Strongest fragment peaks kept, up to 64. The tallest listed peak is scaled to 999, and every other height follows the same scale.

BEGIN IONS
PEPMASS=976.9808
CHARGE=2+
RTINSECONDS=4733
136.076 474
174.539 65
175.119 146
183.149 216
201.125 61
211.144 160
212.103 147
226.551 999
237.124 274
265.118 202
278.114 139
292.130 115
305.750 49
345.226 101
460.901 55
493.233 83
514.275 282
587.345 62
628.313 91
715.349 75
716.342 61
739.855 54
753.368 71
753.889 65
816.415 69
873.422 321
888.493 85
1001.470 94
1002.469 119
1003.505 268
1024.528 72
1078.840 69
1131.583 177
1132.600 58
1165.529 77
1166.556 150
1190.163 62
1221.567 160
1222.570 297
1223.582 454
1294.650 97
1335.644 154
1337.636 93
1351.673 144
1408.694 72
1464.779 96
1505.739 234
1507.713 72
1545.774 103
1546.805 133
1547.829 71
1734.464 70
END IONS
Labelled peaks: 175.12 [y1 +R], 345.23 [y3 +AV], 587.35 [y5 +LE], 888.49 [y8 +MAV], 1003.51 [y9 +D], 1131.58 [y10 +Q], 1294.65 [y11 +Y], 1408.69 [y12 +N], 1505.74 [y13 +P], 753.37 [y13^2], 136.08 [imm. Y]
Putative IDs: {"LGYNPNYQDMAVLEAVR": "confident, 99%"}
Calculated mass: 1951.9462 Da
Intensity explained: 23%

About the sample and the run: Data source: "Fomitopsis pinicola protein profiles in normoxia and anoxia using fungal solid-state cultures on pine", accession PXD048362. Biological source: Fomitopsis pinicola. Peptides were generated by digestion with trypsin. Source instrument: Orbitrap Exploris 480.